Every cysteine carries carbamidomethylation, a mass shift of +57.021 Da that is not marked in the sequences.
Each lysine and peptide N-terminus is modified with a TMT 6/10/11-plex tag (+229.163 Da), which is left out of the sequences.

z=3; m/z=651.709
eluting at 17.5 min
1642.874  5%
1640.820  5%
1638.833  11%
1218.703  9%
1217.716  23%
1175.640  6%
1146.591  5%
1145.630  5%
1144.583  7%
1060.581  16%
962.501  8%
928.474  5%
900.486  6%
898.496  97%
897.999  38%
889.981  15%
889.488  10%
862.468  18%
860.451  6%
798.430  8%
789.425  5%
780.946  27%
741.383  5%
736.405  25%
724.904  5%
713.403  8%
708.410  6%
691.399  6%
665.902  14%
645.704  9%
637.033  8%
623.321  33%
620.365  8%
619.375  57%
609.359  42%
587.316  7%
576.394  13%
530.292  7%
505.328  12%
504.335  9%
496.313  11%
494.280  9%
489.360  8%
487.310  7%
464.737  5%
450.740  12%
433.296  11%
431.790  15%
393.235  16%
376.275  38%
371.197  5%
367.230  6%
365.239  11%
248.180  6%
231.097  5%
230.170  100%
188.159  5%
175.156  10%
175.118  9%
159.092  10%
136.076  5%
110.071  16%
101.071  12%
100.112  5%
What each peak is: 136.076 = immonium Y, 230.170 = cleaved tag, 365.239 = a_1, 376.275 = y_1, 393.235 = b_1, 431.790 = y_3^2, 487.310 = y_2-H2O, 494.280 = b_2, 496.313 = y_4^2, 609.359 = y_6^2, 623.321 = b_3, 645.704 = parent-H2O^3, 665.902 = y_7^2, 708.410 = a_4, 713.403 = int PEEK, 724.904 = b_8^2, 736.405 = b_4, 780.946 = y_9^2, 789.425 = b_9^2, 962.501 = b_6, 1217.716 = y_6
Rank 1: YTELPEEKEK
Match confidence: firm
Bonds covered: 8 of 9 | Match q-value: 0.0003 | Source protein: Rho guanine nucleotide exchange factor 12 (ARHGEF12, A0A8V1A4M4) | Protein positions: 993-1002 | Precursor neutral mass: 1952.105 Da

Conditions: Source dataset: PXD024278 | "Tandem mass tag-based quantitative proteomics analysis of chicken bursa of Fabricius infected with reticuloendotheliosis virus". The origin of the sample is Gallus gallus. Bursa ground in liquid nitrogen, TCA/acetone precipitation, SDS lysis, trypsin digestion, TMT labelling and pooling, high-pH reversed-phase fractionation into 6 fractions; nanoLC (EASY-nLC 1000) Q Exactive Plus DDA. Recorded for this sample: strain: specific-pathogen-free chicken; material: bursa of Fabricius; fraction: 5. Proteins were cut into peptides with trypsin. Mass spectrometer: Q Exactive Plus. Fragmentation method: HCD.